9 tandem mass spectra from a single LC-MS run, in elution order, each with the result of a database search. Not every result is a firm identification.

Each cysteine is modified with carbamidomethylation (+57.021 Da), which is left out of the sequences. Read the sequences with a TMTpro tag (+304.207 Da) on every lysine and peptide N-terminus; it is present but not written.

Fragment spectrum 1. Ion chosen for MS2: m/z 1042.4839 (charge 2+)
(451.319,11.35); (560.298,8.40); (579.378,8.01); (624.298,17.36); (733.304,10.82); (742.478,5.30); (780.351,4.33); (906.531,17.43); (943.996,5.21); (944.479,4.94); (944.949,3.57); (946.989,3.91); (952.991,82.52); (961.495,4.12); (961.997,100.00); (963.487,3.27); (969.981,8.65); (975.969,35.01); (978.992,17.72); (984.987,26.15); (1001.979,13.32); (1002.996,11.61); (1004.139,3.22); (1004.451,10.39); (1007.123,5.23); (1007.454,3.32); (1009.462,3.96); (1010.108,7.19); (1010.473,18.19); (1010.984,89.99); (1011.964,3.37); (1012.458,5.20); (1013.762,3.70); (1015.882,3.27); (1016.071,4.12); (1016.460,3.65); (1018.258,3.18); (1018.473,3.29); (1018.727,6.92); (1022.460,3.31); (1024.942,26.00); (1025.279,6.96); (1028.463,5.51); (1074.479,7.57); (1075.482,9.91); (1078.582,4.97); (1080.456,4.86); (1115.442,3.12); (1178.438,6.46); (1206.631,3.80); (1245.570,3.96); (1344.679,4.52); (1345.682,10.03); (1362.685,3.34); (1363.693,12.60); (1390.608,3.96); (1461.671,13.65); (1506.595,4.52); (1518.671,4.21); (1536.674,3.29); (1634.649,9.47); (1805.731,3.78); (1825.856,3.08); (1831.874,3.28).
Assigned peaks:
- 451.319: y1+ +K
- 579.378: y2+ +Q
- 906.531: y5+ +NNV
- 1078.582: y7+ +GD
- 1206.631: y8+ +Q
- 624.298: b3+ +M[+15.9949]GD
- 1178.438: b8+
- 1362.685: y10-H3PO4+
- 560.298: b3-CH4SO+
- 780.351: b5-H3PO4+
- 1080.456: b8-H3PO4+
Peptide: M[+15.9949]GDSS[+79.9663]QGDNNVQK
Estimated confidence: low
Also possible: M[+15.9949]GDS[+79.9663]SQGDNNVQK - very low
Positional isomers that this scan does not fully resolve.

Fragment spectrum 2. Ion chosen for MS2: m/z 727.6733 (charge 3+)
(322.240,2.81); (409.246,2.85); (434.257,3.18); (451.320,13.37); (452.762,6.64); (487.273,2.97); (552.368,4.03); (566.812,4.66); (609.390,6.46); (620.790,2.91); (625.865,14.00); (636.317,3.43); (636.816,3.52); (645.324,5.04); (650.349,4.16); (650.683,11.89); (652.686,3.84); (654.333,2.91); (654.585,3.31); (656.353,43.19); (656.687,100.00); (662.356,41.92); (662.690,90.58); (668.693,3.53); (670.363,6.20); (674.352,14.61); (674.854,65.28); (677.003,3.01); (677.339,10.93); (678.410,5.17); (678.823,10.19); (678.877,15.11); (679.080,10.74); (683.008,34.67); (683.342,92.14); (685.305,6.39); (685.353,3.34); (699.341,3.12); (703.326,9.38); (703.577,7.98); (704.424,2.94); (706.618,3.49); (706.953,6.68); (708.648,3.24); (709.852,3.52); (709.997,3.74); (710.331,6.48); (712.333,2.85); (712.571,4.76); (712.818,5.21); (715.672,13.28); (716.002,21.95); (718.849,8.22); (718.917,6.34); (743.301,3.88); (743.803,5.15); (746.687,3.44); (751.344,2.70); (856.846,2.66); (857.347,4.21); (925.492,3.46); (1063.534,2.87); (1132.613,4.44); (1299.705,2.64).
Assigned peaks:
- 451.320: y1+ +K
- 552.368: y2+ +T
- 609.390: y3+ +G
- 703.326: b10++
- 678.410: y4-H3PO4+
- 409.246: b5-H3PO4++
- 452.762: b6-H3PO4++
- 654.333: b10-H3PO4++
- 856.846: b13-H2O++
- 857.347: b13-NH3++
Peptide: SRLSS[+79.9663]SSSNDS[+79.9663]GTK
Estimated confidence: very low
Also possible: SRLS[+79.9663]SSSSNDS[+79.9663]GTK - very low; S[+79.9663]RLSSSSSNDS[+79.9663]GTK - very low; SRLSS[+79.9663]SSS[+79.9663]NDSGTK - very low
Positional isomers that this scan does not fully resolve.

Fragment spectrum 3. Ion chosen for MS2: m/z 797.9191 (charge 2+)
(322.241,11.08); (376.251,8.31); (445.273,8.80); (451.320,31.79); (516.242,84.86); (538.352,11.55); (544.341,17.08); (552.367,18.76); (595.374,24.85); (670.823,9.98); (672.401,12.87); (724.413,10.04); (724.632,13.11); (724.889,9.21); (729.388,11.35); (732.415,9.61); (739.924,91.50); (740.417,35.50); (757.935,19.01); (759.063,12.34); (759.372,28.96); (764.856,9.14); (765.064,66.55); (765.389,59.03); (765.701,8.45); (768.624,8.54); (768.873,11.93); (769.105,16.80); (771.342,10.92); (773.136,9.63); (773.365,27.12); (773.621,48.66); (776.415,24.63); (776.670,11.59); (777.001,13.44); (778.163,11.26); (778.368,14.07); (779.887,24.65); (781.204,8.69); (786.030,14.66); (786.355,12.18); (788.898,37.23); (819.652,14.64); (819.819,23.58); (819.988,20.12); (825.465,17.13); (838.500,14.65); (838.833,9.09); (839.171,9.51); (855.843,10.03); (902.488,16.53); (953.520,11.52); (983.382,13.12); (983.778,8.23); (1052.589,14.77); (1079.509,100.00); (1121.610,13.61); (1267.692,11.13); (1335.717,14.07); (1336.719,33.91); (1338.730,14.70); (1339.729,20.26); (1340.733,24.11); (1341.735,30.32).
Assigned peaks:
- 451.320: y1+ +K
- 538.352: y2+ +S
- 595.374: y3+ +G
- 724.413: y4+ +E
- 825.465: y5+ +T
- 953.520: y6+ +Q
- 1052.589: y7+ +V
- 376.251: b1+ +A
- 1121.610: y8-H3PO4+
- 445.273: b2-H3PO4+
- 544.341: b3-H3PO4+
- 672.401: b4-H3PO4+
- 902.488: b6-H3PO4+
Peptide: AS[+79.9663]VQTEGSK
Estimated confidence: high
Also possible: n/a

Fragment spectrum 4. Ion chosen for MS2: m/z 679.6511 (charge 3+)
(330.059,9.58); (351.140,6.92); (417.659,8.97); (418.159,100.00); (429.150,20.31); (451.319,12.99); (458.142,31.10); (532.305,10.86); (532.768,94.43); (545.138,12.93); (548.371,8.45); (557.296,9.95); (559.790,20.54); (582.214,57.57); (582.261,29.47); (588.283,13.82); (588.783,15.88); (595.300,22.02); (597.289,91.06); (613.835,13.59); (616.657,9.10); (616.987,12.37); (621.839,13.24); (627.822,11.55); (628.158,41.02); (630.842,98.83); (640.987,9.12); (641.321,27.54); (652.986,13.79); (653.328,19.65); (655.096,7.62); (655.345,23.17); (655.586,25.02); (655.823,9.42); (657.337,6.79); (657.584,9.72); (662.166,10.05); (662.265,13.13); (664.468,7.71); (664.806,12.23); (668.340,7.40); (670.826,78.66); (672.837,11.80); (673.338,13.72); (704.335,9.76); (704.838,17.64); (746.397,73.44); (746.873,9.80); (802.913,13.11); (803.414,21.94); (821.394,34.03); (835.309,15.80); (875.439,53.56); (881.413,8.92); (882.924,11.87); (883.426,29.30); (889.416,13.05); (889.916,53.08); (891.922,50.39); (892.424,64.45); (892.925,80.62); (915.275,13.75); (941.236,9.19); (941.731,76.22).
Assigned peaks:
- 595.300: y4+
- 821.394: y6+ +PE
- 532.768: y8++ +SR
- 597.289: y9++ +E
- 704.335: y11++ +VD
- 588.283: y9-H2O++
- 532.305: b3-H3PO4+
- 746.397: b5-H3PO4+
- 875.439: b6-H3PO4+
- 559.790: b8-H3PO4++
- 672.837: b10-H3PO4++
- 802.913: b12-H3PO4++
- 882.924: b13-H3PO4++
- 588.783: y9-H2O++ 13C
- 673.338: b10-H3PO4++ 13C
- 803.414: b12-H3PO4++ 13C
Peptide: S[+79.9663]ASVDESRPEFICR
Estimated confidence: low
Also possible: SAS[+79.9663]VDESRPEFICR - low
Positional isomers that this scan does not fully resolve.

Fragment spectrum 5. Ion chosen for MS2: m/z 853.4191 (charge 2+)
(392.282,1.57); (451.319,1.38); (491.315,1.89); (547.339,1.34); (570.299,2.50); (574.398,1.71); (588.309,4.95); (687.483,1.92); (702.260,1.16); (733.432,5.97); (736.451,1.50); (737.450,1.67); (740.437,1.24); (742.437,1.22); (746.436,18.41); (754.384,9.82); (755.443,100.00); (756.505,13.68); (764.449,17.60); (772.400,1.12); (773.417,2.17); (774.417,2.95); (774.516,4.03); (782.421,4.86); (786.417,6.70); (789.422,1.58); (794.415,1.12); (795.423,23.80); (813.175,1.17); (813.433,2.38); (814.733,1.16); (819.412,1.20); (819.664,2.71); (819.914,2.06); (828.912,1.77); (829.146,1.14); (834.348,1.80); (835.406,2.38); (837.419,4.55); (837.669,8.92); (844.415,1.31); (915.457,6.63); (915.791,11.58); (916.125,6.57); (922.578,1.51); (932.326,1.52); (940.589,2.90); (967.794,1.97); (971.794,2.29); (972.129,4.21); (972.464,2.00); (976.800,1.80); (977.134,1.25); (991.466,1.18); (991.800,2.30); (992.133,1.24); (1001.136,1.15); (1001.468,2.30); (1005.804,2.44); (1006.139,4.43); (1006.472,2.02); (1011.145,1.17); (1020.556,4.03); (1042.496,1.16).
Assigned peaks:
- 588.309: y5+
- 574.398: b2+ +LR
- 687.483: b3+ +L
- 570.299: y5-H2O+
- 754.384: y7-H3PO4+
- 834.348: y7-H2O+
- 756.505: b4-H3PO4+
- 1020.556: b6-H3PO4+
- 844.415: p-H2O++
Peptide: LRLS[+79.9663]PS[+79.9663]PTSQR
Estimated confidence: low
Also possible: LRLSPS[+79.9663]PTS[+79.9663]QR - very low; LRLSPS[+79.9663]PT[+79.9663]SQR - very low; LRLS[+79.9663]PSPTS[+79.9663]QR - very low
Positional isomers that this scan does not fully resolve.

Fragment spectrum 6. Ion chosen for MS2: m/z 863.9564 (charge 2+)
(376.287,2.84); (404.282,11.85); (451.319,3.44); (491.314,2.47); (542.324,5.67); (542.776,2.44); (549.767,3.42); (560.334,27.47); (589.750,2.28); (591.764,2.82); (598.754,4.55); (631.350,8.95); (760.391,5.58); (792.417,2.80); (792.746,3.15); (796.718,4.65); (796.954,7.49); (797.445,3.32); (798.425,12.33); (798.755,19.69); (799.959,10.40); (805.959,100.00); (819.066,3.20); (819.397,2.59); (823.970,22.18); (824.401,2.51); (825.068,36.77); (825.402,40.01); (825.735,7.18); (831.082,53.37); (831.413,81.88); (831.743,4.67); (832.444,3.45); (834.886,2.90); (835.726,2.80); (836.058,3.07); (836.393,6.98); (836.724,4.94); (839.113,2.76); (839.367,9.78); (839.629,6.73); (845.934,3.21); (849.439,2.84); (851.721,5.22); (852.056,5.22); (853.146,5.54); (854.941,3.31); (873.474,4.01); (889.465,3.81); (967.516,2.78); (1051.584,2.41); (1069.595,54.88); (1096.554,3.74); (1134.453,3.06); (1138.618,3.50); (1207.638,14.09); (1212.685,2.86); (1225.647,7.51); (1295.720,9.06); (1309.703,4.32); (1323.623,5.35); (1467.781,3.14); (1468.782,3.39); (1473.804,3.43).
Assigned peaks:
- 631.350: y5+
- 760.391: y6+ +E
- 873.474: y7+ +L
- 1069.595: y9+ +PV
- 1323.623: y11+ +SS[+79.9663]
- 404.282: b1+ +V
- 491.314: b2+ +S
- 967.516: b6+
- 1096.554: b7+ +E
- 1051.584: y9-H2O+
- 1138.618: y10-H3PO4+
- 1225.647: y11-H3PO4+
- 560.334: b3-H3PO4+
- 376.287: a1+
- 854.941: p-H2O++
Peptide: VSS[+79.9663]PVLETVQQR
Estimated confidence: very high
Also possible: n/a

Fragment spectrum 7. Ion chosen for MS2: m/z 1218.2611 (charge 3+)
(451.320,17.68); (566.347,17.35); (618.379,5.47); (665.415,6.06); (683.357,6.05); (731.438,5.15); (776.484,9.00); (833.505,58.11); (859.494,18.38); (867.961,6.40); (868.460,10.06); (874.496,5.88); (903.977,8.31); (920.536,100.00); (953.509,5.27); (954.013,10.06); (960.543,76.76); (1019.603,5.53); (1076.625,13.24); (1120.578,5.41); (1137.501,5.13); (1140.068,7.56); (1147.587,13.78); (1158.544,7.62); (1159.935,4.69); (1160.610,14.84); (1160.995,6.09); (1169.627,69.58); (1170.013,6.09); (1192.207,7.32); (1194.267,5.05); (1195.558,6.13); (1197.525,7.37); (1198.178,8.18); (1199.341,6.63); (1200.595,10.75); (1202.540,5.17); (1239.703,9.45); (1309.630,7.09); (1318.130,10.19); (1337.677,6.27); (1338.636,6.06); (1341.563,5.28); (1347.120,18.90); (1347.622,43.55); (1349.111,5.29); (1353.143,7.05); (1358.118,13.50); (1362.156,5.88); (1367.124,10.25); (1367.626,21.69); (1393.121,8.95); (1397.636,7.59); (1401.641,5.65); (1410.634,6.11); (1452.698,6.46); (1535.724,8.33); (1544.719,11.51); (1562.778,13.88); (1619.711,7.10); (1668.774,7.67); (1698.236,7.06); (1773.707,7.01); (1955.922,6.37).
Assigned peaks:
- 451.320: y1+ +K
- 566.347: y2+ +D
- 665.415: y3+ +V
- 833.505: y5+ +PA
- 920.536: y6+ +S
- 1019.603: y7+ +V
- 1076.625: y8+ +G
- 1158.544: y21++
- 1347.120: y24++ +PS[+79.9663]L
- 1397.636: y25++ +T
- 731.438: b4+
- 859.494: b5+ +Q
- 960.543: b6+ +T
- 1337.677: b9+ +PS[+79.9663]L
- 1452.698: b10+ +D
- 1668.774: b12+ +TD
- 1955.922: b15+ +SSL
- 1239.703: b9-H3PO4+
- 1347.622: y24++ 13C
Peptide: AVQQQTPS[+79.9663]LDTDSSLTSDSSGSGVSPAVDK
Estimated confidence: high
Also possible: n/a

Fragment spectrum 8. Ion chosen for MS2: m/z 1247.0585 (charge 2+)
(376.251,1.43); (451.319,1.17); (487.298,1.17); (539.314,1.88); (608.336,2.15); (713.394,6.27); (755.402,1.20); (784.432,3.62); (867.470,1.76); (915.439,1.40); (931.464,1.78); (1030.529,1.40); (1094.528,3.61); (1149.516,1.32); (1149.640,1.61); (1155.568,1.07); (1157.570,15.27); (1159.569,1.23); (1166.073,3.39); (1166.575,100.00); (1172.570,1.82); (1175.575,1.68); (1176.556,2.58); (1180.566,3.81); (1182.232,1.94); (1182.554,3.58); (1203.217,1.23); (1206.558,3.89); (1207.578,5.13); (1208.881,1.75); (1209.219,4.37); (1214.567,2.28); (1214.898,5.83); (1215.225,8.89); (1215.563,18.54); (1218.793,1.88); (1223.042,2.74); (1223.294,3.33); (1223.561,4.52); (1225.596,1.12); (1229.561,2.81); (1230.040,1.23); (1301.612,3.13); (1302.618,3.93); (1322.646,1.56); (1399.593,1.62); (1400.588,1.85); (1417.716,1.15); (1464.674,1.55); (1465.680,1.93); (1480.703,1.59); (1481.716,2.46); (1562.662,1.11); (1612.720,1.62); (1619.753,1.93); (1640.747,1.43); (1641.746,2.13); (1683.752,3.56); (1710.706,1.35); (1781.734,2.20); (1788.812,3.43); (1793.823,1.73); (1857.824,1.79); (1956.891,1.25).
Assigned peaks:
- 487.298: y4+
- 713.394: y6+ +PE
- 784.432: y7+ +A
- 931.464: y8+ +M[+15.9949]
- 1094.528: y9+ +Y
- 1223.561: y10+ +E
- 1322.646: y11+ +V
- 1480.703: y13+ +GT
- 1640.747: y14+ +C
- 376.251: b1+ +A
- 539.314: b2+ +Y
- 1399.593: b9+
- 1562.662: b10+ +Y
- 867.470: y8-CH4SO+
- 1030.529: y9-CH4SO+
- 1159.569: y10-CH4SO+
- 1206.558: y10-NH3+
- 608.336: b3-H3PO4+
- 755.402: b4-H3PO4+
- 915.439: b5-H3PO4+
- 1172.570: b8-H3PO4+
- 1301.612: b9-H3PO4+
- 1464.674: b10-H3PO4+
- 1302.618: b9-H3PO4+ 13C
- 1400.588: b9+ 13C
- 1465.680: b10-H3PO4+ 13C
- 1481.716: y13+ 13C
- 1641.746: y14+ 13C
Peptide: AYS[+79.9663]FCGTVEYM[+15.9949]APEVVNR
Estimated confidence: very high
Also possible: n/a

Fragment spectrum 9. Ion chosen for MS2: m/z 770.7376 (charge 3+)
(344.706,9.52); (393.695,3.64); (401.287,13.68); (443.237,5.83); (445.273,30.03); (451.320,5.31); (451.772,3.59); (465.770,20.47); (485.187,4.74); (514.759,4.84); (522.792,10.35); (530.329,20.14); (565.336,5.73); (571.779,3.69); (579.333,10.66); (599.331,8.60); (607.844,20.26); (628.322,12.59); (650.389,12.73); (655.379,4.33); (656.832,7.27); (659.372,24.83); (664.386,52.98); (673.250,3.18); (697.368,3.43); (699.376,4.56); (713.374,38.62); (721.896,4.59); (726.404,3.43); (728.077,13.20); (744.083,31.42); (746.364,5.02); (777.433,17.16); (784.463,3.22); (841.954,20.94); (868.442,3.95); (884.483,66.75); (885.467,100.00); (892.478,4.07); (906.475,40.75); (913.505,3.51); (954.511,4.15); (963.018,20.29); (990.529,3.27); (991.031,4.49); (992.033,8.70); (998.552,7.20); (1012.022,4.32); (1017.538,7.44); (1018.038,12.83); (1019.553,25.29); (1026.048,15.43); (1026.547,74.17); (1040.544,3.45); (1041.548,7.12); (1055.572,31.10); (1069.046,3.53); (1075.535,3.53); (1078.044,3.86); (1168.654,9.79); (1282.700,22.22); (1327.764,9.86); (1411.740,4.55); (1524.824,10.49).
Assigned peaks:
- 401.287: y3+ +LLR
- 530.329: y4+ +E
- 659.372: y5+ +E
- 885.467: y7+ +PE
- 443.237: y7++
- 998.552: y8+ +I
- 1055.572: y9+ +G
- 1168.654: y10+ +L
- 1282.700: y11+ +N
- 1411.740: y12+ +E
- 1524.824: y13+ +L
- 884.483: y15++ +SR
- 393.695: b4++
- 514.759: b6++ +LE
- 571.779: b7++ +N
- 628.322: b8++ +L
- 656.832: b9++ +G
- 713.374: b10++ +I
- 868.442: y7-NH3+
- 697.368: y12-H2O++
- 445.273: b2-H3PO4+
- 344.706: b4-H3PO4++
- 465.770: b6-H3PO4++
- 522.792: b7-H3PO4++
- 579.333: b8-H3PO4++
- 607.844: b9-H3PO4++
- 1327.764: b10-H3PO4+
- 664.386: b10-H3PO4++
- 777.433: b12-H3PO4++
- 841.954: b13-H3PO4++
- 906.475: b14-H3PO4++
- 963.018: b15-H3PO4++
- 1019.553: b16-H3PO4++
- 485.187: internal PEEE
Peptide: AS[+79.9663]SRLENLGIPEEELLR
Estimated confidence: high
Also possible: ASS[+79.9663]RLENLGIPEEELLR - very low
Positional isomers that this scan does not fully resolve.

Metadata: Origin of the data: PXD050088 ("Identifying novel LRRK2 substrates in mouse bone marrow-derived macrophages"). The material is from Mus musculus. The study asks how the Parkinson's disease-linked LRRK2 G2019S variant, and a kinase-dead D1994A mutant, change LRRK2 substrate phosphorylation in mouse bone marrow-derived macrophages after lysosomal damage. Wild-type and mutant macrophages, untreated or treated with LLOMe, were compared by TMTpro 16-plex proteomics and phosphoproteomics with four replicates per condition. Cells lysed in urea buffer, reduced, alkylated, digested with LysC and trypsin, TMTpro 16-plex labelled and pooled. Phosphopeptides enriched by sequential metal oxide affinity chromatography (SMOAC), basic reversed-phase fractionated, analysed on an Orbitrap Eclipse with HCD MS2 or SPS MS3. The sample: material: bone marrow-derived macrophages. Protease for the digest: trypsin. Precursors were fragmented using CID; instrument: Orbitrap Eclipse.